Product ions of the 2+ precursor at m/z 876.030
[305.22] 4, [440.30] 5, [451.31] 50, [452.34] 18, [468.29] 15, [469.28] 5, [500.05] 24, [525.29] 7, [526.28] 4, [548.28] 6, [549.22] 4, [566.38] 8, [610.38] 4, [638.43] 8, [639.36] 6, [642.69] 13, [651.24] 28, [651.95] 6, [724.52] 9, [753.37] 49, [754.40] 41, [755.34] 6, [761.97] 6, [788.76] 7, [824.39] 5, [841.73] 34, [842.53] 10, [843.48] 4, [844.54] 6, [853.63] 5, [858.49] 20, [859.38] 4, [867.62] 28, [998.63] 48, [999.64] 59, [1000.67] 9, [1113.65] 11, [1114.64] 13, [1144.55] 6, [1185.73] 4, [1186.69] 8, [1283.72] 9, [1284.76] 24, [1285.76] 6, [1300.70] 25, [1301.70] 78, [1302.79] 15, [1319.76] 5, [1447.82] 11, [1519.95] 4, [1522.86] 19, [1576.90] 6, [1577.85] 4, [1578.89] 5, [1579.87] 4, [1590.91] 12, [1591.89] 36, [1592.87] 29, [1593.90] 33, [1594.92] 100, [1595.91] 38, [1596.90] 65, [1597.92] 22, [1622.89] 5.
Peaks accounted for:
440.30,a1
451.31,y1
452.34,y1 13C
468.29,b1
469.28,b1 13C
525.29,b2
566.38,y2
610.38,a3
638.43,b3
642.69,y6(2+)
753.37,b4
998.63,y3
1113.65,y4
1185.73,b5
1283.72,y6
1300.70,b6
ID: [TMTpro]-YGIDK[TMTpro]DK[TMTpro] (confidence 99%)
Chemical formula: C61[13C]21H134N12[15N]6O22
Bond coverage: 6 of 6
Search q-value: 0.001
Protein match: Src substrate cortactin (CTTN, Q14247)
Observed mass: 1750.045 Da

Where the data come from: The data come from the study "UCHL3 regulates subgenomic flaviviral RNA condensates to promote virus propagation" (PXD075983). Taxonomy: Homo sapiens. Conditions of this sample: strain: HEK293; material: streptavidin pulldown of cell lysate; extract: biotinylated proteins (BASU proximity labelling, streptavidin enrichment); mixed conditions: ZIKV sfRNA-BoxB or control RNA motif, Zika virus or mock infection. Peptides were generated by digestion with trypsin. Note that the data were acquired on Q Exactive HF with CID fragmentation. Expect fragment mass errors of up to 0.5 m/z.